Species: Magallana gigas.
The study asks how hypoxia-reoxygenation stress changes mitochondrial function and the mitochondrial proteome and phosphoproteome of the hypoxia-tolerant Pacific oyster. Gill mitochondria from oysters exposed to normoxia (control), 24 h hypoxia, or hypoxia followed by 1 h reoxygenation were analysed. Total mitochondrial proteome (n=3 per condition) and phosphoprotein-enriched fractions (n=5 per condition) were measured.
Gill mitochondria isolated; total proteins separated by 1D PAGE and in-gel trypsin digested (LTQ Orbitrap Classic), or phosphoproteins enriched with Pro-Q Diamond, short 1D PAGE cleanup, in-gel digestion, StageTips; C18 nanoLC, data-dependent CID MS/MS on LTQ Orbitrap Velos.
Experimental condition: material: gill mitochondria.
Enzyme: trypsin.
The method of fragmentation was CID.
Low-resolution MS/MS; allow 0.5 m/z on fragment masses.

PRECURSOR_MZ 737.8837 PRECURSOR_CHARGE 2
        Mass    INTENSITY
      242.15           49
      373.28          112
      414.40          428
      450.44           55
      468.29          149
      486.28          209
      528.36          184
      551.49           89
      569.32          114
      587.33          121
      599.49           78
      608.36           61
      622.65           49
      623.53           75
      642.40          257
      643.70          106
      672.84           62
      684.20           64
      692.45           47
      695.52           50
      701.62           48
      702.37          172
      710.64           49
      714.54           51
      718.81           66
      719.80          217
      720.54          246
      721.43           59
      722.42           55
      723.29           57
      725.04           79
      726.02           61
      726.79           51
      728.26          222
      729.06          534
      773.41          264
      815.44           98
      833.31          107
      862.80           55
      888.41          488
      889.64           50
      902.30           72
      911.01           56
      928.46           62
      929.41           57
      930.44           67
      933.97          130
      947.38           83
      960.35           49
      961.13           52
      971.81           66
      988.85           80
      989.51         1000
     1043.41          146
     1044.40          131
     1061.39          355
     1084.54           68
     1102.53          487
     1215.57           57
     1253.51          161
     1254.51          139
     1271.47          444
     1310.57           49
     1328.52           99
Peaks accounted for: y4 414.40 | y5 528.36 | y6 642.40 | y7 773.41 | y8 888.41 | y9 989.51 | y10 1102.53 | y11 1215.57 | y11²⁺ 608.36 | y12²⁺ 643.70 | b4 373.28 | b5 486.28 | b6 587.33 | b7 702.37 | b8 833.31 | b9 947.38 | b10 1061.39 | b12 1271.47 | b13 1328.52 | y10-H2O 1084.54 | b3-H2O 242.15 | b5-H2O 468.29 | b6-H2O 569.32 | b8-H2O 815.44 | b9-NH3 930.44 | b10-H2O 1043.41 | b13-H2O 1310.57 | precursor-H2O²⁺ 729.06
Proposed peptide: TSALLTDMNNPIGK
Confidence: 99%
Other possibilities: none in contention
Modified residues: none
Calculated monoisotopic mass: 1473.7497 Da
Share of listed intensity explained: 68%
Bond coverage: 11 of 13
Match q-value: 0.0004
Precursor neutral mass: 1473.753 Da
Order not shown by the fragments: T1-S2, P11-I12